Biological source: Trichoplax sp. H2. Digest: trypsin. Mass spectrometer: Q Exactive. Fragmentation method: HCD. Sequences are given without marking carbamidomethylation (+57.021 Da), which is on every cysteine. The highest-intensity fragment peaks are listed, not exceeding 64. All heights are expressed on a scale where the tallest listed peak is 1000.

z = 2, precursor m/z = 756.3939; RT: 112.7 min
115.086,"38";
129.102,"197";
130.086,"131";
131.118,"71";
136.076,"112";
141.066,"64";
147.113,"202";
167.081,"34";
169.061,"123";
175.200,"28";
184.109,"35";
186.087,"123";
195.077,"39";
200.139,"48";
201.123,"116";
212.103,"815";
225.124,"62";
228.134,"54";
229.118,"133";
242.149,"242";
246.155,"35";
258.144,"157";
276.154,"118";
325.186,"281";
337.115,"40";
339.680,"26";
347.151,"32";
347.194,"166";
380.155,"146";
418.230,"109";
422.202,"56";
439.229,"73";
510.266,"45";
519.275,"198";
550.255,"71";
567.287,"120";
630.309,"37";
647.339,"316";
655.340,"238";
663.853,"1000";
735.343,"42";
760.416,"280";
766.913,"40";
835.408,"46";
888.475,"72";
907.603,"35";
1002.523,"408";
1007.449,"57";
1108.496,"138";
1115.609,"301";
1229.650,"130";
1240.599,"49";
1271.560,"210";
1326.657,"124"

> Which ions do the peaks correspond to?
129.10 -> y1-H2O, 130.09 -> y1-NH3, 147.11 -> y1, 169.06 -> b2-NH3, 184.11 -> NP-CO internal, 186.09 -> b2, 200.14 -> NL-CO internal, 212.10 -> NP internal, 228.13 -> NL internal, 242.15 -> QI internal, 258.14 -> y2-H2O, 276.15 -> y2, 325.19 -> PNL internal, 347.19 -> y3, 380.16 -> b4-NH3, 418.23 -> y4, 439.23 -> NPNL internal, 510.27 -> b5, 519.28 -> y5, 567.29 -> PNLNQ internal, 630.31 -> y6-NH3, 647.34 -> y6, 655.34 -> y12-NH3^2+, 663.85 -> y12^2+, 735.34 -> b7-NH3, 760.42 -> y7, 888.48 -> y8, 1002.52 -> y9, 1115.61 -> y10, 1229.65 -> y11

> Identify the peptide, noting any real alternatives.
ANPNLNQIQTAAEK [almost certain, 99%]

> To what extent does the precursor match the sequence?
The calculated m/z equals 756.3943; accordingly, the error equals -0.5 ppm.

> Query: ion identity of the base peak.
The peak at m/z 663.853 comes from y12^2+, that is, the last 12 residues (PNLNQIQTAAEK), charge 2+.

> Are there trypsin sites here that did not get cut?
No, none.